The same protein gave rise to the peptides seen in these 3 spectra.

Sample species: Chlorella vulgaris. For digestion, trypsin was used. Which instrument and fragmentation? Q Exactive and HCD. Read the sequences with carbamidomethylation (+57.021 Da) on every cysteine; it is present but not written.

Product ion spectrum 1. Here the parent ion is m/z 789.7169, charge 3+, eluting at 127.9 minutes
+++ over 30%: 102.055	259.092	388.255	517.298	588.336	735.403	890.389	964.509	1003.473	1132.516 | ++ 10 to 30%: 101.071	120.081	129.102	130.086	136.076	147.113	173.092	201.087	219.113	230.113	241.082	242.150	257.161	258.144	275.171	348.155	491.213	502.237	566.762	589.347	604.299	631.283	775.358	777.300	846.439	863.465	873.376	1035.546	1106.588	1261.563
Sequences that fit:
  LPTYEGNDIEEAATQFAELQK [0.95]
Annotated peaks: 147.113 y(1) | 275.171 y(2) | 388.255 y(3) | 517.298 y(4) | 588.336 y(5) | 735.403 y(6) | 863.465 y(7) | 964.509 y(8) | 1035.546 y(9) | 1106.588 y(10) | 604.299 b(5) | 775.358 b(7) | 890.389 b(8) | 1003.473 b(9) | 1132.516 b(10) | 1261.563 b(11) | 129.102 y(1)-H2O | 130.086 y(1)-NH3 | 257.161 y(2)-H2O | 258.144 y(2)-NH3 | 846.439 y(7)-NH3 | 173.092 AT internal | 201.087 EA internal | 219.113 FA internal | 230.113 TQ internal | 241.082 EE-H2O internal | 242.150 LQ internal | 259.092 EE internal | 348.155 FAE internal | 491.213 PTYE internal | 101.071 imm(Q) | 102.055 imm(E) | 120.081 imm(F) | 136.076 imm(Y)

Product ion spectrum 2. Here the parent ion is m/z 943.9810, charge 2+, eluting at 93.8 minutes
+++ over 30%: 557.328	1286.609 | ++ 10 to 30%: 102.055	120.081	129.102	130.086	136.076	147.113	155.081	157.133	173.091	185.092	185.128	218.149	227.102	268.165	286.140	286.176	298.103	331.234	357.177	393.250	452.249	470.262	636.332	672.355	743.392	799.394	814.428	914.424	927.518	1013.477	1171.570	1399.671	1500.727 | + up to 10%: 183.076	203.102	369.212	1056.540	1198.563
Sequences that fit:
  IATTTIDDELAADPELAK [0.99]
Annotated peaks: 147.113 y(1) | 218.149 y(2) | 331.234 y(3) | 557.328 y(5) | 672.355 y(6) | 743.392 y(7) | 814.428 y(8) | 927.518 y(9) | 1286.609 y(12) | 1500.727 y(14) | 185.128 b(2) | 286.176 b(3) | 129.102 y(1)-H2O | 130.086 y(1)-NH3 | 268.165 b(3)-H2O | 369.212 b(4)-H2O | 470.262 b(5)-H2O | 157.133 a(2) | 155.081 AT-H2O internal | 173.091 AT internal | 185.092 TT-H2O internal | 203.102 TT internal | 227.102 PE internal | 102.055 imm(E)
Looks chimeric with: EADSDGDGQVDYNEFVK, 2+, precursor 944.40. Ions: 393.250 y(3) | 636.332 y(5) | 799.394 y(6) | 914.424 y(7)

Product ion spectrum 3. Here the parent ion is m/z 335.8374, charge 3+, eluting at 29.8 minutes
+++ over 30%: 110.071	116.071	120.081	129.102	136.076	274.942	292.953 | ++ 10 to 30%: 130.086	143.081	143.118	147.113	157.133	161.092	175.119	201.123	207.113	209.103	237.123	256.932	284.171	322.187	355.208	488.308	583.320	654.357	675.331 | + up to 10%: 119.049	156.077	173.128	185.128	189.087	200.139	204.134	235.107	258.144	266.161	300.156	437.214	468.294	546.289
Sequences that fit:
  STYADIAHK [0.99]
Annotated peaks: 147.113 y(1) | 284.171 y(2) | 355.208 y(3) | 468.294 y(4) | 583.320 y(5) | 654.357 y(6) | 189.087 b(2) | 129.102 y(1)-H2O | 130.086 y(1)-NH3 | 266.161 y(2)-H2O | 161.092 a(2) | 300.156 ADI internal | 322.187 IAH internal | 437.214 DIAH internal | 110.071 imm(H) | 136.076 imm(Y)

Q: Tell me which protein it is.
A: ATP synthase subunit d, mitochondrial (D9Q98_000865, A0A9D4TZU9).

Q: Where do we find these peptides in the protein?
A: STYADIAHK (57-65), LPTYEGNDIEEAATQFAELQK (102-122), IATTTIDDELAADPELAK (152-169).

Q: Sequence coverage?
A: Covered residues: 48/183 (26%).